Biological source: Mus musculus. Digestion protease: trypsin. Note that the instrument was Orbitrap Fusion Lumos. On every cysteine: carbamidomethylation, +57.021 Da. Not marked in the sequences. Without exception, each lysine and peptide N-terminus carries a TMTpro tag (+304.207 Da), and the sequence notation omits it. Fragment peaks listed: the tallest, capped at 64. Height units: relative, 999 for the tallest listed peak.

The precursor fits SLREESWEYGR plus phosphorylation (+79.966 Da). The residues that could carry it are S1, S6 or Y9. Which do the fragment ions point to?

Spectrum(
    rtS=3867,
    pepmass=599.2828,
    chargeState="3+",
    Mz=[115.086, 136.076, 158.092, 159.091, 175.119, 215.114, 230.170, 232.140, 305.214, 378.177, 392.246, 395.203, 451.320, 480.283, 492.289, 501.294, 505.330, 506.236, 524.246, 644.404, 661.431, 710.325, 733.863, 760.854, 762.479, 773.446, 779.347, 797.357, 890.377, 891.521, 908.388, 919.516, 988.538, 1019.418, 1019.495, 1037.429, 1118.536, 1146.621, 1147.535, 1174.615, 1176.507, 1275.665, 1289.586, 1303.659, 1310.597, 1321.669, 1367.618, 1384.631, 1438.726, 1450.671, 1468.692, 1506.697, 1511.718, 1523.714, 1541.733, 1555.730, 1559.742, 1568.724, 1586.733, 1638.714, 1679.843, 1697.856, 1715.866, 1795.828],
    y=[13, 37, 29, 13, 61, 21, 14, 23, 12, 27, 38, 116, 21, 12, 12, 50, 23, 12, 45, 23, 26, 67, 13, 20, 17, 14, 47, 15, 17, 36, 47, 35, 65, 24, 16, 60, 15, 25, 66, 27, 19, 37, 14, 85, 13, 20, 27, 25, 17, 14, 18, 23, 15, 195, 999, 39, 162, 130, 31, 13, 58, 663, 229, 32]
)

Ion evidence (y3 at 395.203, y4 at 524.246 and y5 at 710.325) fits S6, not Y9. ion(s): b1 at 392.246, b3 at 661.431 and b5 at 919.516 | fits: S6 | does not fit: S1. The modification is on S6: SLREES[Phospho]WEYGR.

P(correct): 99%
Peak annotations: 136.08 (imm. Y), 158.09 (y1-NH3), 159.09 (imm. W), 175.12 (y1), 215.11 (y2-NH3), 232.14 (y2), 305.21 (tag ion), 378.18 (y3-NH3), 392.25 (b1), 395.20 (y3), 505.33 (b2), 506.24 (y4-H2O), 524.25 (y4), 644.40 (b3-NH3), 661.43 (b3), 710.33 (y5), 733.86 (b9-H3PO4(2+)), 773.45 (b4-NH3), 779.35 (y6-H3PO4), 891.52 (a5), 908.39 (y7-H3PO4), 919.52 (b5), 988.54 (b6-H3PO4), 1037.43 (y8-H3PO4), 1174.62 (b7-H3PO4), 1303.66 (b8-H3PO4), 1795.83 (precursor)